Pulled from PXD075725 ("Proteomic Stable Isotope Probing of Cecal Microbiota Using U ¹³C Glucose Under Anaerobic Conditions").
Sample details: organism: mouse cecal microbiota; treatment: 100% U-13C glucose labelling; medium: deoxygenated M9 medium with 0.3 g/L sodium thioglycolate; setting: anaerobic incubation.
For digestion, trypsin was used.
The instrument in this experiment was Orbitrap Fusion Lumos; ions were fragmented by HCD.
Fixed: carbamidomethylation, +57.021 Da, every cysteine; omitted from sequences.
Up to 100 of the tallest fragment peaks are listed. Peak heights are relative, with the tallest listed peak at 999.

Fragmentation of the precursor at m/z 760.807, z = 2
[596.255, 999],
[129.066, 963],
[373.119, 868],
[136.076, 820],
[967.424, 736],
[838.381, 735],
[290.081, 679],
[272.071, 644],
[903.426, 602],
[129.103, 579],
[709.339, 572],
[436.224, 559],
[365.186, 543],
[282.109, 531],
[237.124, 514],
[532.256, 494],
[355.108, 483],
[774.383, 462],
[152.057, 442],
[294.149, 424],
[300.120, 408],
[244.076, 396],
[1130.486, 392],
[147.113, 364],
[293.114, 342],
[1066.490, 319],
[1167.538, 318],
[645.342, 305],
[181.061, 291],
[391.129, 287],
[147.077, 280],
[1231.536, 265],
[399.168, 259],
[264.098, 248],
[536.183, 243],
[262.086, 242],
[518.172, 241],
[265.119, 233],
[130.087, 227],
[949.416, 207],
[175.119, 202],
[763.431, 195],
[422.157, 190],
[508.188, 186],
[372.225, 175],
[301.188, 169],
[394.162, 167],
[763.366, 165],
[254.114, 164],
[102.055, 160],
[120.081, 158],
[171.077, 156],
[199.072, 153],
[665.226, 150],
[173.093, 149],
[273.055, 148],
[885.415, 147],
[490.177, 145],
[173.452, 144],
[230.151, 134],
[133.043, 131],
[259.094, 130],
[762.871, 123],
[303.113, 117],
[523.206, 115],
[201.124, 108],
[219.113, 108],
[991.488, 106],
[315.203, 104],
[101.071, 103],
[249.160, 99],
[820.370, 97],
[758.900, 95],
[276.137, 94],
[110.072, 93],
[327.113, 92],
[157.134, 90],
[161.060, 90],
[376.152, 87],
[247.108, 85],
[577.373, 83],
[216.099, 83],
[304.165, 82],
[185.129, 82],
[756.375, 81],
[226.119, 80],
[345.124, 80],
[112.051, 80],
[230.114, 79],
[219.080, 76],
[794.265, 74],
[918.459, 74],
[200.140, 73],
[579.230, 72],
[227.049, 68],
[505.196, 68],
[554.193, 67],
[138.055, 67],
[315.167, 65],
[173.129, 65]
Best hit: ECTYEEICAAM[Oxidation]K (0.99)
Modified residues: oxidation on M11
Matched intensity: 64%
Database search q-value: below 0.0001
Order taken from the database: E1-C2
Ions assigned: y1 147.113, y2 294.149, y3 365.186, y4 436.224, y5 596.255, y6 709.339, y7 838.381, y8 967.424, y9 1130.486, y10 1231.536, b2 290.081, b3 391.129, b4 554.193, y1-H2O 129.103, y1-NH3 130.087, y2-CH4SO 230.151, y2-H2O 276.137, y3-CH4SO 301.188, y4-CH4SO 372.225, y5-CH4SO 532.256, y5-NH3 579.230, y6-CH4SO 645.342, y7-CH4SO 774.383, y7-H2O 820.370, y8-CH4SO 903.426, y8-H2O 949.416, y9-CH4SO 1066.490, y10-CH4SO 1167.538, b2-H2O 272.071, b3-H2O 373.119, b4-H2O 536.183, b5-H2O 665.226, b6-H2O 794.265, a1 102.055, a2 262.086, int(AM[Oxidation]) 219.080, int(TY-CO) 237.124, int(TY-H2O) 247.108, int(EE) 259.094, int(TY) 265.119, int(YE) 293.114, int(CAA) 303.113, int(TYE-H2O) 376.152, int(TYE) 394.162, int(YEE) 422.157, int(TYEE) 523.206, imm. C(cam) 133.043, imm. Y 136.076